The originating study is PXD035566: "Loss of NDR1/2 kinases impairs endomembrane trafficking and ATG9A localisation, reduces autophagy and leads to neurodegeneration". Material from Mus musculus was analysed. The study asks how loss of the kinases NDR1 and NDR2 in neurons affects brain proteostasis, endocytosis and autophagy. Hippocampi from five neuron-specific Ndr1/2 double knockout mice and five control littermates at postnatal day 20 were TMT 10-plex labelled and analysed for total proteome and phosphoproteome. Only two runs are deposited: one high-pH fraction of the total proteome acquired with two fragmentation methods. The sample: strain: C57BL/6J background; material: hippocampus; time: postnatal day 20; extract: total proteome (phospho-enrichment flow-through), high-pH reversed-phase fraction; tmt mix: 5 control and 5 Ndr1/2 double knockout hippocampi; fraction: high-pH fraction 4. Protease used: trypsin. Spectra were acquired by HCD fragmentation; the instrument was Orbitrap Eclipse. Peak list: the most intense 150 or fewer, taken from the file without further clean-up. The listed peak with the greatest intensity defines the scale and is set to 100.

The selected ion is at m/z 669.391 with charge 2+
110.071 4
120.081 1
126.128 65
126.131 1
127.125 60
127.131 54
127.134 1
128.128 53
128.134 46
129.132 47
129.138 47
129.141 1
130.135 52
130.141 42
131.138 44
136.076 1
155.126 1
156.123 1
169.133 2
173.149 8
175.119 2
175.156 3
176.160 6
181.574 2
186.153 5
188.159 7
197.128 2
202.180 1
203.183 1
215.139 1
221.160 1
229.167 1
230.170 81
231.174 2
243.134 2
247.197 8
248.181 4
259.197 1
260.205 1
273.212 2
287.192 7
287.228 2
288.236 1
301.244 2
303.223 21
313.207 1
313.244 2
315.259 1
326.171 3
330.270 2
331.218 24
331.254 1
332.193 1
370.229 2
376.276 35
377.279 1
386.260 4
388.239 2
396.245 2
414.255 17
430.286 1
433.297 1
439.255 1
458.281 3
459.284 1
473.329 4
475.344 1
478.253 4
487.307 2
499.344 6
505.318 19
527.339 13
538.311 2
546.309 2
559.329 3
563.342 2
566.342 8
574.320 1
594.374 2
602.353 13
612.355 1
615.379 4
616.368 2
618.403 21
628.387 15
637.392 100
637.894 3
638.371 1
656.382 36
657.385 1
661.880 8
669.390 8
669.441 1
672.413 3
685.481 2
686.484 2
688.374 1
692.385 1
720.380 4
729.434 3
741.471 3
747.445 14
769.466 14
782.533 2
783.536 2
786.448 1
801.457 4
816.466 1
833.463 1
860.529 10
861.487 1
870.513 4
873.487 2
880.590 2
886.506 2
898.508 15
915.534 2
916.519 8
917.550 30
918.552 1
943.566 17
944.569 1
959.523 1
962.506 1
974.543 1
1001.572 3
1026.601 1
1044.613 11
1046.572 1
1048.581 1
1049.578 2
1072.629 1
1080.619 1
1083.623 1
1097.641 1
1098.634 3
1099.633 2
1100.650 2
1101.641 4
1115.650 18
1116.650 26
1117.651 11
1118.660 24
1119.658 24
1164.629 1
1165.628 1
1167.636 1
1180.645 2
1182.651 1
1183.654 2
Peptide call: (+229.16)-TM(+15.99)LELEK(+229.16) (confident)
Modifications: a TMT 6/10/11-plex tag on the N-terminus, oxidation on M2 and a TMT 6/10/11-plex tag on K7 | Elemental formula: C53[13C]8H106N10[15N]2O18S | Share of listed intensity explained: 71% | Backbone bonds with an ion: 6 of 6 | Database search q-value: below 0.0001 | Protein match: Secernin-1 (Scrn1, Q9CZC8) | Neutral mass: 1336.767 Da | Residues the ladder does not order: none
Labelled peaks:
  637.392 prec-CH4SO^2
  230.170 whole tag
  126.128 reporter
  127.125 reporter
  127.131 reporter
  128.128 reporter
  130.135 reporter
  129.138 reporter
  129.132 reporter
  128.134 reporter
  131.138 reporter
  130.141 reporter
  656.382 b4-CH4SO
  376.276 y1
  331.218 b1
  618.403 y3
  303.223 a1
  505.318 y2
  943.566 y6-CH4SO
  414.255 b2-CH4SO
  898.508 b6-CH4SO
  747.445 y4
  769.466 b5-CH4SO
  527.339 b3-CH4SO
  860.529 y5
  669.390 prec^2
  720.380 b4
  478.253 b2
  729.434 y4-H2O
  637.894 prec-CH4SO^2 iso1
  563.342 a3
  487.307 y2-H2O
  231.174 whole tag iso1
  377.279 y1 iso1
  833.463 b5
  657.385 b4-CH4SO iso1
  126.131 reporter
  962.506 b6
  127.134 reporter
  944.569 y6-CH4SO iso1
  692.385 a4
  129.141 reporter